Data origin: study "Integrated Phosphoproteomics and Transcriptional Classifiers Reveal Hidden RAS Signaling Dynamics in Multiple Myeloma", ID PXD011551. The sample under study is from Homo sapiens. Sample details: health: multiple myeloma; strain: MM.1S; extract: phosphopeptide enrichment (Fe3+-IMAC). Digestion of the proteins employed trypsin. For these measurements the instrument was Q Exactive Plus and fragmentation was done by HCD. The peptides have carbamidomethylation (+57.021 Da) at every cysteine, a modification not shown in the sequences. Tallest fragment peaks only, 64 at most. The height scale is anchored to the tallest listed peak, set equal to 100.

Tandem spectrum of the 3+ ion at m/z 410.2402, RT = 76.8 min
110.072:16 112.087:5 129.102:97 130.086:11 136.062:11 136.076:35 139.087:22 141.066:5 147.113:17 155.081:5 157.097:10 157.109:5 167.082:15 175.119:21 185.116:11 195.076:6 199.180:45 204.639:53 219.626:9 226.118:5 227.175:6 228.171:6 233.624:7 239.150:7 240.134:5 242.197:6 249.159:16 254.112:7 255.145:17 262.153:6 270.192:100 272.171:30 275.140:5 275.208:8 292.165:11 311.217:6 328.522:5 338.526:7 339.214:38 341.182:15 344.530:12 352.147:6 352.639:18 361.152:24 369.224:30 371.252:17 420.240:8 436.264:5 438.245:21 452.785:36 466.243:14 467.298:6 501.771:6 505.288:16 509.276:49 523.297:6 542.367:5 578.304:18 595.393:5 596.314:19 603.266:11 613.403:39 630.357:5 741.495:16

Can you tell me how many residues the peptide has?
Peptide length = 10 residues.

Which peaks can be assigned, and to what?
y1-H2O at 129.102 | y1-NH3 at 130.086 | Y immonium at 136.076 | y1 at 147.113 | a2 at 199.180 | b2 at 227.175 | y2 at 275.208 | y7-H3PO4++ at 371.252 | y7++ at 420.240 | y8-H3PO4++ at 452.785 | y8++ at 501.771 | y5-H3PO4 at 542.367 | y6-H3PO4 at 613.403 | y7-H3PO4 at 741.495

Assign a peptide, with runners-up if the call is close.
LLYKAS[Phospho]VVKK
Confidence: 0.99
Alternatives: n/a

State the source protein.
Sphingomyelin phosphodiesterase 3 (SMPD3, Q9NY59), residues 323 to 332.

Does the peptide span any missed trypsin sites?
Missed sites: 2, after K4 and K9.